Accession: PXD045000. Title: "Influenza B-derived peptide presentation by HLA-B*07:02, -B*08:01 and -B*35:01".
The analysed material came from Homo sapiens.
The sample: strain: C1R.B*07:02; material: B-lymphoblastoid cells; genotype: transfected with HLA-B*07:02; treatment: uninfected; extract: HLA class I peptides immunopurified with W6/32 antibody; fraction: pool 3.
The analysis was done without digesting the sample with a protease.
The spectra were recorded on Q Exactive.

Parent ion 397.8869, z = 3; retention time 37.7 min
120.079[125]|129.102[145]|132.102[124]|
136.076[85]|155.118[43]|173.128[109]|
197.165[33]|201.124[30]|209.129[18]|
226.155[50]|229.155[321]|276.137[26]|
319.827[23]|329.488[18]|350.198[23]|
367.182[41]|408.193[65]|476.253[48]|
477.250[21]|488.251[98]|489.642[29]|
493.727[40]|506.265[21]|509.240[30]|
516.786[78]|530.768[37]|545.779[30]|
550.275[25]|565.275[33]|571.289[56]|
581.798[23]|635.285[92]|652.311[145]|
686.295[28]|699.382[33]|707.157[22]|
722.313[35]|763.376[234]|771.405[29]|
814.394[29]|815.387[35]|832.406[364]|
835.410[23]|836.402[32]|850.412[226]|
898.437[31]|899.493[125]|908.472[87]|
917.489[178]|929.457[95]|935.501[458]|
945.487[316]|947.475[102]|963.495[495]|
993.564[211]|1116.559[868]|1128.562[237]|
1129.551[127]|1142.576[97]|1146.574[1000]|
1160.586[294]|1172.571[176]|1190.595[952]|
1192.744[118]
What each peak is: y1 (132.102), y2 (229.155), b2 (226.155), b4 (488.251), b5 (635.285), b6 (763.376), b7 (850.412), b8 (963.495), b2-NH3 (209.129), b5-CH4SO (571.289), b6-CH4SO (699.382), b7-H2O (832.406), b8-CH4SO (899.493), b8-H2O (945.487), a8 (935.501), M(ox)KSI internal (476.253), PFDM(ox)KS internal (722.313), Imm-F (120.079)
Possible identities:
* KPFDM(ox)KSIPL	0.99
Elemental formula: C55H90N12O15S; Theoretical neutral mass: 1190.6369 Da; Share of listed intensity explained: 35%; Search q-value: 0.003; Protein match: Coatomer subunit gamma-2 (COPG2, Q9UBF2); Location: 572-581; Taxon: Homo sapiens; Observed mass: 1190.639 Da; Order taken from the database: K1-P2, F3-D4